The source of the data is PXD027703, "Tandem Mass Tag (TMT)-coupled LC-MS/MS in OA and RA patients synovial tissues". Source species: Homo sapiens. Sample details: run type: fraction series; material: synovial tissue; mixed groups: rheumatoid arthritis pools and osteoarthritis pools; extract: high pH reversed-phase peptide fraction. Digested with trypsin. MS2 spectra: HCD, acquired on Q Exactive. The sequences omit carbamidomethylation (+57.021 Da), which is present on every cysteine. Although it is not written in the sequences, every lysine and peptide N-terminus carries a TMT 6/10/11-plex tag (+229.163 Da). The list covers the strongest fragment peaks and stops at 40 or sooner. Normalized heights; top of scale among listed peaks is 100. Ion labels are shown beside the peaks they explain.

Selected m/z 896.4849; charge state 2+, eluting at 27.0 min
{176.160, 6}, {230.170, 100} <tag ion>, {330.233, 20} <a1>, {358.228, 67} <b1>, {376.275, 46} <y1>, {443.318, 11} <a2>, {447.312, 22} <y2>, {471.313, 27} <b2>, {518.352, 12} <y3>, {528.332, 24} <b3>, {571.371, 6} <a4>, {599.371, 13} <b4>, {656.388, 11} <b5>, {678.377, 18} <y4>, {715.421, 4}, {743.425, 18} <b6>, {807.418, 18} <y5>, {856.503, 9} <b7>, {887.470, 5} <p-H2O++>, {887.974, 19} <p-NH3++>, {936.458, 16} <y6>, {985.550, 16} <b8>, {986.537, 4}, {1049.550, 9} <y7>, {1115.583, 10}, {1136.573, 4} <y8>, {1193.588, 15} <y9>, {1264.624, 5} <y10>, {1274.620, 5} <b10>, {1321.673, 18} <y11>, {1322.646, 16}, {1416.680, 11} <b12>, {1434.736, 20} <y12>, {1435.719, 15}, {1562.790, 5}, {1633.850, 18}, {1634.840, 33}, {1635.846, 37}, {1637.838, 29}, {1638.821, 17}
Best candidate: QLGAGSIEECAAK 99%
Theoretical neutral mass: 1790.9602 Da
Precursor mass error: -2.8 ppm
Explained intensity: 74%
Bond coverage: 12 of 12
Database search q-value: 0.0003